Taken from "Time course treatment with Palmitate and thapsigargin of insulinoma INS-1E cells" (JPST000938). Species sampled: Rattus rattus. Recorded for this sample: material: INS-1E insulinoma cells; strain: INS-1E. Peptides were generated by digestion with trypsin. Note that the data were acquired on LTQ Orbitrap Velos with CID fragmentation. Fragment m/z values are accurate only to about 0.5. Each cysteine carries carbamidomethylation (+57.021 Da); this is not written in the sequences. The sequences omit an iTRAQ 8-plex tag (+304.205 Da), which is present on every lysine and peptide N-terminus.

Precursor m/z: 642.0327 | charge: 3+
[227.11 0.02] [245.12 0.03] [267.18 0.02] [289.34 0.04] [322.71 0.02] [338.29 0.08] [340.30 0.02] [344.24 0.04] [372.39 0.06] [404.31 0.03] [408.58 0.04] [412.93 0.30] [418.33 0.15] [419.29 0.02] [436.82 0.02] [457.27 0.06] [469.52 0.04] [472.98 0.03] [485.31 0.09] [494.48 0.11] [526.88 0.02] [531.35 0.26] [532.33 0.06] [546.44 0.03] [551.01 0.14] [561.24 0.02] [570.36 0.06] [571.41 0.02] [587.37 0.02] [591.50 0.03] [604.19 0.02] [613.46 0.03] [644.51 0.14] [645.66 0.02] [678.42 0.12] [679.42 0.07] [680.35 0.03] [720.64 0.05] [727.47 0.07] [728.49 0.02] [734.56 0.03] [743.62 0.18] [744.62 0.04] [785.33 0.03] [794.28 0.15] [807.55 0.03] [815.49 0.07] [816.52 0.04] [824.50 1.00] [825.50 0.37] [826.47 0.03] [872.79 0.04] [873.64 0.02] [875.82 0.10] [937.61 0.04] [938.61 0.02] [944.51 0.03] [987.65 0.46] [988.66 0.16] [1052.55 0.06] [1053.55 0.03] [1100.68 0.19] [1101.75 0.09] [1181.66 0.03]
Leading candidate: IILVEDLPNQFYR [very high, 99%]
Modified residues: only the fixed ones; Calculated monoisotopic mass: 1923.0773 Da; Cleavages seen: 12 of 12; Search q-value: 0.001; Protein match: Cell cycle checkpoint protein RAD17 (Rad17, E9PTL1); Residues the ladder does not order: none
Annotated peaks:
m/z 338.29: y2
m/z 485.31: y3
m/z 613.46: y4
m/z 727.47: y5
m/z 824.50: y6
m/z 412.93: y6++
m/z 937.61: y7
m/z 469.52: y7++
m/z 1052.55: y8
m/z 1181.66: y9
m/z 591.50: y9++
m/z 418.33: b1
m/z 531.35: b2
m/z 644.51: b3
m/z 743.62: b4
m/z 987.65: b6
m/z 494.48: b6++
m/z 1100.68: b7
m/z 551.01: b7++
m/z 720.64: b10++
m/z 794.28: b11++
m/z 875.82: b12++
m/z 419.29: b1 M+1
m/z 532.33: b2 M+1
m/z 645.66: b3 M+1
m/z 728.49: y5 M+1
m/z 744.62: b4 M+1
m/z 825.50: y6 M+1
m/z 938.61: y7 M+1
m/z 988.66: b6 M+1
m/z 1053.55: y8 M+1
m/z 1101.75: b7 M+1